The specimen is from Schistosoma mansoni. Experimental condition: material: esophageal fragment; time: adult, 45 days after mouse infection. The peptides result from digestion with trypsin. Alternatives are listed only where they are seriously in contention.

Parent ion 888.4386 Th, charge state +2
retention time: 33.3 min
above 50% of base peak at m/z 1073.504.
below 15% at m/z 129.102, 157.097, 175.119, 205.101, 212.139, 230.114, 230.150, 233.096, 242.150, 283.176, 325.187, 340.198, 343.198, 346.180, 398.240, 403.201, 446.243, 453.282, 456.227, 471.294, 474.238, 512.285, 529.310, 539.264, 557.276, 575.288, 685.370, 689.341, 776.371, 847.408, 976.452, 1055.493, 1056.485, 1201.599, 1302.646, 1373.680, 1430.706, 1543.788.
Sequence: TMLGATKPEASC[Carbamidomethyl]PGSIR (prob. 0.90)
Molecular formula: C73H126N22O25S2
Matched intensity: 90%
Protein's organism: Schistosoma mansoni
Order not shown by the fragments: T1-M2, P13-I16
Ion assignments: 1073.504 [y10], 1201.599 [y11], 1302.646 [y12], 1430.706 [y14], 847.408 [y8], 233.096 [b2], 205.101 [a2], 230.150 [int TK], 1543.788 [y15], 529.310 [y5], 175.119 [y1], 976.452 [y9], 776.371 [y7], 343.198 [int LGAT], 1373.680 [y13], 456.227 [b5-18], 1056.485 [y10-17], 474.238 [b5], 557.276 [b6-18], 230.114 [int GAT], 403.201 [b4], 212.139 [int TK-18], 575.288 [b6], 685.370 [b7-18], 446.243 [a5], 242.150 [int LGA], 689.341 [y6], 512.285 [y5-17], 346.180 [b3], 398.240 [int ATKP], 1055.493 [y10-18]